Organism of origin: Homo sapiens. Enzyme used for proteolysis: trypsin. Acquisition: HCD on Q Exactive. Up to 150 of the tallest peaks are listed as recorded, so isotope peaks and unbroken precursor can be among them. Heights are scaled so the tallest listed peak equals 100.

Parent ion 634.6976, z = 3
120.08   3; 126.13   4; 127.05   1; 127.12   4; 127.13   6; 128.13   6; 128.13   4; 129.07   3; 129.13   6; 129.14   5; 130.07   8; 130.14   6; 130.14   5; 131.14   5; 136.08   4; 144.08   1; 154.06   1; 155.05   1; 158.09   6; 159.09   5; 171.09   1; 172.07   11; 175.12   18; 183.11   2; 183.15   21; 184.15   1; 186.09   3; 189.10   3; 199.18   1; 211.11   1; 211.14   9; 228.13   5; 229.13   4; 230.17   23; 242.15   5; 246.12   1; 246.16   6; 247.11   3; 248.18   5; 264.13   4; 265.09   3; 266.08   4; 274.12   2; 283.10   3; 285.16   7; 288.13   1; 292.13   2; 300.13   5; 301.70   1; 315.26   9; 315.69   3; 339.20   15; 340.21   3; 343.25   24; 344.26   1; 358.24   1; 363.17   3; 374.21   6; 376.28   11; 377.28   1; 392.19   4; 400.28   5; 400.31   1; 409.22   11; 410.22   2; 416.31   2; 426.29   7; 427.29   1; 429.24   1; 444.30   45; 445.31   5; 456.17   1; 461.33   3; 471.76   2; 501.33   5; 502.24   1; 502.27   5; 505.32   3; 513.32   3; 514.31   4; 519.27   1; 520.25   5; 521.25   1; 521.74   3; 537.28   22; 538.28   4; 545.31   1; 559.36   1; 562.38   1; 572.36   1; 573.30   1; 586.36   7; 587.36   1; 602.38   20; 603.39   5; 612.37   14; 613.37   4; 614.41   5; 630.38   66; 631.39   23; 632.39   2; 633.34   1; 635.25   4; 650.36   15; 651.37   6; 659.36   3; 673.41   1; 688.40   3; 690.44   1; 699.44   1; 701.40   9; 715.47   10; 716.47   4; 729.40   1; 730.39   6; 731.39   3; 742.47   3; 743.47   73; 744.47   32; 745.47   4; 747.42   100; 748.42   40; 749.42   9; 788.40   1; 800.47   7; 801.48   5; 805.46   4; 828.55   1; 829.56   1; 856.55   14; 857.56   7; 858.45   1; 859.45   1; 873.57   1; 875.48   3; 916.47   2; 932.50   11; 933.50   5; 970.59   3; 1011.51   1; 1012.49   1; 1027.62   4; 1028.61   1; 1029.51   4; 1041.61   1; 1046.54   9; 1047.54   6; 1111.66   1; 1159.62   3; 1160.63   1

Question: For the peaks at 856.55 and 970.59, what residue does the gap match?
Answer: Observed 114.04, residue mass 114.04, matched to asparagine (N).

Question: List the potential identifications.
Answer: (+229.16)-ITWLLNGQPIQYAR (very strong, 99%)

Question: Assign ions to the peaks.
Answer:
175.12: y1
246.16: y2
409.22: y3
537.28: y4
650.36: y5
747.42: y6
374.21: y6++
875.48: y7
932.50: y8
1046.54: y9
1159.62: y10
343.25: b1
444.30: b2
630.38: b3
743.47: b4
856.55: b5
970.59: b6
1027.62: b7
158.09: y1-NH3
229.13: y2-NH3
392.19: y3-NH3
519.27: y4-H2O
520.25: y4-NH3
730.39: y6-NH3
858.45: y7-NH3
1029.51: y9-NH3
426.29: b2-H2O
612.37: b3-H2O
315.26: a1
416.31: a2
602.38: a3
715.47: a4
828.55: a5
144.08: internal-NG-CO
172.07: internal-NG
183.15: internal-PI-CO
186.09: internal-GQ
211.14: internal-PI
228.13: internal-LN
242.15: internal-IQ
264.13: internal-QY-CO
285.16: internal-LNG
288.13: internal-TW
292.13: internal-QY
300.13: internal-NGQ
339.20: internal-QPI
363.17: internal-QYA
502.27: internal-PIQY
573.30: internal-PIQYA
136.08: imm(Y)
159.09: imm(W)
230.17: cleaved tag
126.13: tag reporter
127.12: tag reporter
127.13: tag reporter
128.13: tag reporter
128.13: tag reporter
129.13: tag reporter
129.14: tag reporter
130.14: tag reporter
130.14: tag reporter
131.14: tag reporter
184.15: internal-PI-CO isotope
340.21: internal-QPI isotope
344.26: b1 isotope
410.22: y3 isotope
445.31: b2 isotope
521.25: y4-NH3 isotope
538.28: y4 isotope
603.39: a3 isotope
613.37: b3-H2O isotope
631.39: b3 isotope
632.39: b3 2nd isotope
651.37: y5 isotope
716.47: a4 isotope
731.39: y6-NH3 isotope
744.47: b4 isotope
745.47: b4 2nd isotope
748.42: y6 isotope
749.42: y6 2nd isotope
829.56: a5 isotope
857.56: b5 isotope
859.45: y7-NH3 isotope
933.50: y8 isotope
1028.61: b7 isotope
1047.54: y9 isotope
1160.63: y10 isotope

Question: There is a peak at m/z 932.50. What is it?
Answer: mz=932.50; ion=y8; description=the last 8 residues (GQPIQYAR), charge 1+

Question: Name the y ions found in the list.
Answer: y1, y2, y3, y4, y5, y6, y7, y8, y9 and y10.